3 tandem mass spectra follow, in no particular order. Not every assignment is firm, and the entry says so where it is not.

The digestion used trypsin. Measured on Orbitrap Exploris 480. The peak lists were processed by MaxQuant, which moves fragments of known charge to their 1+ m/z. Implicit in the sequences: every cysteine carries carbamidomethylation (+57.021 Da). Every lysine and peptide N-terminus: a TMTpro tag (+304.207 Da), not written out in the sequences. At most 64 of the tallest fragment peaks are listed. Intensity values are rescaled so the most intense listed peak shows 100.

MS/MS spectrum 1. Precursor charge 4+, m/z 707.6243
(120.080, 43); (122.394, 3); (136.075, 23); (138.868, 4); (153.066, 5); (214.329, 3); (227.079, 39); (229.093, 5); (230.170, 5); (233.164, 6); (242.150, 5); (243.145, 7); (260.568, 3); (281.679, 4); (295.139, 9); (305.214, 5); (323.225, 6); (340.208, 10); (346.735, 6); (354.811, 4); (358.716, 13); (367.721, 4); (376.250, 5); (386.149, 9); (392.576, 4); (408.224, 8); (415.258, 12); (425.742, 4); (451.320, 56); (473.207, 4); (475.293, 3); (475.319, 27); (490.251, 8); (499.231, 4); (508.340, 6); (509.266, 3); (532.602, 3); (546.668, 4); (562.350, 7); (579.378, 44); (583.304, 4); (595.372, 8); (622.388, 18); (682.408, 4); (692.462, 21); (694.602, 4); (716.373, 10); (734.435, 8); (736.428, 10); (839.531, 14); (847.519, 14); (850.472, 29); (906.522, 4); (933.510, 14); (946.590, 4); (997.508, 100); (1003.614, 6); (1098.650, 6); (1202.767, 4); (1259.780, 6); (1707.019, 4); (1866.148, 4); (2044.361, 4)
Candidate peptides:
1) AVFGGNM[Oxidation]PAGCLYASTAFIQK (confidence 0.99)
Matched intensity: 63%
Fragment annotation: 451.320 (y(1)), 579.378 (y(2)), 692.462 (y(3)), 346.735 (y(3)^2), 839.531 (y(4)), 1098.650 (y(7)), 376.250 (b(1)), 475.319 (b(2)), 622.388 (b(3)), 736.428 (b(5)), 850.472 (b(6)), 997.508 (b(7)), 562.350 (y(2)-17), 281.679 (y(2)-17^2), 933.510 (b(7)-64), 229.093 (internal GGN), 242.150 (internal IQ), 386.149 (internal PAGC), 499.231 (internal PAGCL), 120.080 (Imm-F), 136.075 (Imm-Y), 305.214 (intact tag)

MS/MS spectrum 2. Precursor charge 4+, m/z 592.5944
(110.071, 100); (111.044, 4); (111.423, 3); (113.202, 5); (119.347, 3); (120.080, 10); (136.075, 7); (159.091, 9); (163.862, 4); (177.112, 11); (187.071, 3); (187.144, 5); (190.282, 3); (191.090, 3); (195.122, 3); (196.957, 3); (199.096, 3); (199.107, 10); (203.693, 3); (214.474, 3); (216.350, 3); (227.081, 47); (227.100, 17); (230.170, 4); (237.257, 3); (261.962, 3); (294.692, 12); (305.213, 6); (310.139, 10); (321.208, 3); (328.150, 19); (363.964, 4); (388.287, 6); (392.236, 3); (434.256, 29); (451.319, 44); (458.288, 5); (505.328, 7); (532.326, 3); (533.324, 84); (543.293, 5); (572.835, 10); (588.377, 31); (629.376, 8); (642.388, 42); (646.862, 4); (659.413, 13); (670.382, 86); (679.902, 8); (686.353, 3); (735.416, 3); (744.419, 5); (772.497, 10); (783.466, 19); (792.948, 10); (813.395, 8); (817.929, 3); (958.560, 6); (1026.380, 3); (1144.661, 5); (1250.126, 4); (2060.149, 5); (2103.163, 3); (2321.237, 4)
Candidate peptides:
1) EVHVPETISVAELAHK (confidence 0.90)
Matched intensity: 65%
Fragment annotation: 451.319 (y(1)), 588.377 (y(2)), 294.692 (y(2)^2), 659.413 (y(3)), 772.497 (y(4)), 434.256 (b(1)), 533.324 (b(2)), 670.382 (b(3)), 505.328 (a(2)), 642.388 (a(3)), 199.107 (internal PE-28), 227.100 (internal PE), 310.139 (internal PET-18), 328.150 (internal PET), 110.071 (Imm-H), 305.213 (intact tag)

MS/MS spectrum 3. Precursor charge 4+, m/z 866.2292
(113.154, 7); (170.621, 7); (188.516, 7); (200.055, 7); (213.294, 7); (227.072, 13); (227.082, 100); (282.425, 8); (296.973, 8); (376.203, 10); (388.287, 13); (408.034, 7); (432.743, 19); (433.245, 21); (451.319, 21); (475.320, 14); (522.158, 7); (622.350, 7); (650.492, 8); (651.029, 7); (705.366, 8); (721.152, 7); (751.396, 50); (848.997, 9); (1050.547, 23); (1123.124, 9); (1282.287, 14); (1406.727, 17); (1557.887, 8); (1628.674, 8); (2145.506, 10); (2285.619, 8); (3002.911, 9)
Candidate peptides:
1) AVM[Oxidation]ELADAVNAFVDTEKPWDLAK (confidence 0.60)
Fragment annotation: 451.319 (y(1)), 475.320 (b(2)), 622.350 (b(3)), 751.396 (b(4)), 1050.547 (b(7))